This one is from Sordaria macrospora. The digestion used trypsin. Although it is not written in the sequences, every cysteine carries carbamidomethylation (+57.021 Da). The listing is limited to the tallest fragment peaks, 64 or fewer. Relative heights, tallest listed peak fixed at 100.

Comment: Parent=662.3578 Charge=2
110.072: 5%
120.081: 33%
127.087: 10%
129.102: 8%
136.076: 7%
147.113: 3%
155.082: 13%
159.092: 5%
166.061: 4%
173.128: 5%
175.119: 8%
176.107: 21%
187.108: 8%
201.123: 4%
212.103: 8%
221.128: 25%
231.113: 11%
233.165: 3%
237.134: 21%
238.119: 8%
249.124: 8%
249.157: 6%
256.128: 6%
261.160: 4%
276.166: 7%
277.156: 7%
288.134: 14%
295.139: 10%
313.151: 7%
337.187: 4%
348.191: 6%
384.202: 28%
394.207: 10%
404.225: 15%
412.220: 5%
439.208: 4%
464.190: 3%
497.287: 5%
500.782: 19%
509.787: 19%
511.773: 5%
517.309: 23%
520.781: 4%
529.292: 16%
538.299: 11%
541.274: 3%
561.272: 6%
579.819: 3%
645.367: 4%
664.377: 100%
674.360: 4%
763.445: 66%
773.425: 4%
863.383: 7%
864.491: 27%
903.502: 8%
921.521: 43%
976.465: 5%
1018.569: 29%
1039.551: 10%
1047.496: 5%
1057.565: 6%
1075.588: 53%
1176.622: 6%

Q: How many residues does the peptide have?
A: 12 residues.

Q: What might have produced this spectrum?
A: FTGPGTVFIQTR, probability 99%

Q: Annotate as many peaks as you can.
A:
120.081: imm F
127.087: int GP-CO
155.082: int GP
173.128: int TV-CO
175.119: y1
201.123: int TV
212.103: int GPG
221.128: a2
231.113: b2-H2O
233.165: int FI-CO
238.119: int TGP-H2O
249.124: b2
256.128: int TGP
261.160: int FI
276.166: y2
288.134: b3-H2O
313.151: int TGPG
348.191: int TVF
404.225: y3
500.782: y9-H2O 2+
509.787: y9 2+
517.309: y4
529.292: y10-H2O 2+
538.299: y10 2+
561.272: b6
579.819: y11-H2O 2+
664.377: y5
763.445: y6
864.491: y7
903.502: y8-H2O
921.521: y8
1018.569: y9
1075.588: y10

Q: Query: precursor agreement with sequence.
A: Error in ppm: +2.1 (calculated m/z 662.3564).